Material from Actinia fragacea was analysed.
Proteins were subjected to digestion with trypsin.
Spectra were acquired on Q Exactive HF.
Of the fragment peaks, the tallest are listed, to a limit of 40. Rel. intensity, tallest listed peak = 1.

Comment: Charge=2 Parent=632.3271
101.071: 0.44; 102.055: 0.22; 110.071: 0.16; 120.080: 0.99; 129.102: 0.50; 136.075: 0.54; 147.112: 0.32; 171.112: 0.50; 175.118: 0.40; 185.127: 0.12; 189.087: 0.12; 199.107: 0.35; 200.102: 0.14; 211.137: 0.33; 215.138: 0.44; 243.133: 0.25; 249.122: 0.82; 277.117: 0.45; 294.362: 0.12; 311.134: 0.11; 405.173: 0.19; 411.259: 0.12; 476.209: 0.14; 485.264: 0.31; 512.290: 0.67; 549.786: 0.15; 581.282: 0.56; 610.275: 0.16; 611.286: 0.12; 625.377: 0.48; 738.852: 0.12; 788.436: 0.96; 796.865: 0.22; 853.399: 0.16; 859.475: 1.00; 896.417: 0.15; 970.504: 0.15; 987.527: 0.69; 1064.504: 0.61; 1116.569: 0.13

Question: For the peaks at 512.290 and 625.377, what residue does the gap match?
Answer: A gap of 113.087 fits leucine or isoleucine (L/I), residue mass 113.084.

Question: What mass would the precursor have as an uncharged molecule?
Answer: In daltons, 1262.640, from (m/z − 1.00728) × 2.

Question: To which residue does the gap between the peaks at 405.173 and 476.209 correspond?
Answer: The spacing of 71.036 matches alanine (A), whose residue mass is 71.037.

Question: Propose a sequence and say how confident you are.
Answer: FEQAYLSHIR (confidence 0.99)

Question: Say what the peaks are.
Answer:
101.071  imm(Q)
102.055  imm(E)
110.071  imm(H)
120.080  imm(F)
136.075  imm(Y)
175.118  y_1
200.102  int. QA
249.122  a_2
277.117  b_2
405.173  b_3
476.209  b_4
485.264  y_8-H2O^2
512.290  y_4
549.786  y_9-H2O^2
625.377  y_5
788.436  y_6
859.475  y_7
970.504  y_8-NH3
987.527  y_8
1116.569  y_9